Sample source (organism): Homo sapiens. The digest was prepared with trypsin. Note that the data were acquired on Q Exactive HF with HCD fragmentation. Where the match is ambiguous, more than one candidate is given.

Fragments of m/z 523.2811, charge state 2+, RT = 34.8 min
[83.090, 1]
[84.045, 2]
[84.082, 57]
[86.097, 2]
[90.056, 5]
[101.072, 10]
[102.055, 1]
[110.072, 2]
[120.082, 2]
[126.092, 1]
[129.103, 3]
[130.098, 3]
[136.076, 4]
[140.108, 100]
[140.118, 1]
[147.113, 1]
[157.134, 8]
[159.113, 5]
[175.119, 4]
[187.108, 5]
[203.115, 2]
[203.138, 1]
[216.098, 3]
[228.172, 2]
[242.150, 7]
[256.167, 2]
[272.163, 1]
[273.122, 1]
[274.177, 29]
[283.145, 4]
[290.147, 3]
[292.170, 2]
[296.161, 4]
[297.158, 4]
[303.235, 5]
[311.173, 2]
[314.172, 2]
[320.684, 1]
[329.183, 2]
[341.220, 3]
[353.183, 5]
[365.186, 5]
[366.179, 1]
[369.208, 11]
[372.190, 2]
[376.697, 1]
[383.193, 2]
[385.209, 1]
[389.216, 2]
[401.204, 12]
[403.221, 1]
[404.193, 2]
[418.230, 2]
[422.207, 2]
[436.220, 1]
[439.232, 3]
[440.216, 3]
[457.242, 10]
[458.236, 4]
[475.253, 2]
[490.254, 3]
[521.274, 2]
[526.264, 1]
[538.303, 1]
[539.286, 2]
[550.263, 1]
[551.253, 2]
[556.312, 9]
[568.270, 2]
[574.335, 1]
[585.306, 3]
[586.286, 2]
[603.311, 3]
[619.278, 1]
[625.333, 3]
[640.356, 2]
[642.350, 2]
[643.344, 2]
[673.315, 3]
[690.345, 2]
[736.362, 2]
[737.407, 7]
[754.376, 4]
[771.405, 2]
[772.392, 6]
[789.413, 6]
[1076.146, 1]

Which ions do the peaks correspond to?
ion	m/z
Imm-E-H2O	84.045
y1	90.056
Imm-Q	101.072
Imm-E	102.055
a2	159.113
b2	187.108
y2-H2O	256.167
y2	274.177
b3-H2O	297.158
b4	372.190
y3-H2O	385.209
y3	403.221
y4	490.254
b5-H2O	538.303
b5-NH3	539.286
b5	556.312
b6-H2O	625.333
b6	643.344
b7-H2O	754.376
b7	772.392

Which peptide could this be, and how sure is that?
{"VSQGK(prop)SEK(prop)A": "fairly confident, 90%"}

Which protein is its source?
Thiosulfate sulfurtransferase (TST, Q16762), residues 289 to 297.

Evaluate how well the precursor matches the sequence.
m/z (calc) = 523.2798; error = +2.4 ppm.

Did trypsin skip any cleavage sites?
No.

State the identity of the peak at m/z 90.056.
m/z 90.056 is labelled y1, which refers to the last residue (A), charge 1+.